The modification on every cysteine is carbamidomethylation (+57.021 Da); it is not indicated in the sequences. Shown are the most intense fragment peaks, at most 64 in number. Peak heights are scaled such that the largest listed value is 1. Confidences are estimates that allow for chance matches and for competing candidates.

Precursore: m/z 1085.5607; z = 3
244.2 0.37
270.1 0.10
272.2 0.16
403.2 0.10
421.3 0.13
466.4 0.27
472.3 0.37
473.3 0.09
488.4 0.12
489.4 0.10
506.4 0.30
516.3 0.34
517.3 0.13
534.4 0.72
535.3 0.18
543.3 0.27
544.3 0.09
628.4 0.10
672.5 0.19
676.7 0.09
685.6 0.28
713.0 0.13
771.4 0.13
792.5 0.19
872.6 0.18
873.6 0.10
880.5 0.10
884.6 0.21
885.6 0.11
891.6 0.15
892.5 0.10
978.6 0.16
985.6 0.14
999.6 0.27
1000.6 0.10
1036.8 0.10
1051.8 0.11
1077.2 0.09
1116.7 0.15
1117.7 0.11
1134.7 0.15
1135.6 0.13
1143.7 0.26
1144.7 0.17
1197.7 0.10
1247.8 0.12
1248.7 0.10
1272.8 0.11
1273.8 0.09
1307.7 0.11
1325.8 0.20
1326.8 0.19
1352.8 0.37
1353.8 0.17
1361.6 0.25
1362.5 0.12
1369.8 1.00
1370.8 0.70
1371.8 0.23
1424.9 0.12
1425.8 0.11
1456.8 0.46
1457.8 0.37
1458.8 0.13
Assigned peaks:
ion	m/z
y2	244.2
y4	472.3
y5	543.3
y5++	272.2
y6	672.5
y7	771.4
y8	872.6
y9	985.6
y11	1143.7
y12	1272.8
y13	1369.8
y13++	685.6
y14	1456.8
y27++	1361.6
b3	421.3
b4	534.4
b8	884.6
b9	999.6
b11	1197.7
b12	1325.8
b13	1424.9
b13++	713.0
b3-H2O	403.2
b4-H2O	516.3
b12-H2O	1307.7
a4	506.4
y4 M+1	473.3
b4 M+1	535.3
y5 M+1	544.3
y8 M+1	873.6
b8 M+1	885.6
b9 M+1	1000.6
y11 M+1	1144.7
y12 M+1	1273.8
b12 M+1	1326.8
y13 M+1	1370.8
b13 M+1	1425.8
y14 M+1	1457.8
Peptide: (fo)-KYTLPPGVDPTQVSSSLSPEGTLTVEAPMPK [likely, 65%]; or K(fo)YTLPPGVDPTQVSSSLSPEGTLTVEAPMPK [unlikely, 10%]; or KYT(fo)LPPGVDPTQVSSSLSPEGTLTVEAPMPK [unlikely, 5%]; or another sequence or form [unlikely, 20%]
The peaks do not settle the modification site.
Protein: Heat shock protein beta-1 (HSPB1, P04792)

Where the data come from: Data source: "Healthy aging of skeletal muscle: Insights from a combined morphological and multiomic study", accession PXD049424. Species of origin: Homo sapiens. Sample details: material: skeletal muscle biopsy; clinical group: healthy (no neuromuscular disorder); extract: whole tissue protein lysate, tryptic digest. The sample was digested using trypsin. Instrument and fragmentation method: Orbitrap Fusion Lumos, HCD. Low-resolution MS/MS; allow 0.5 m/z on fragment masses.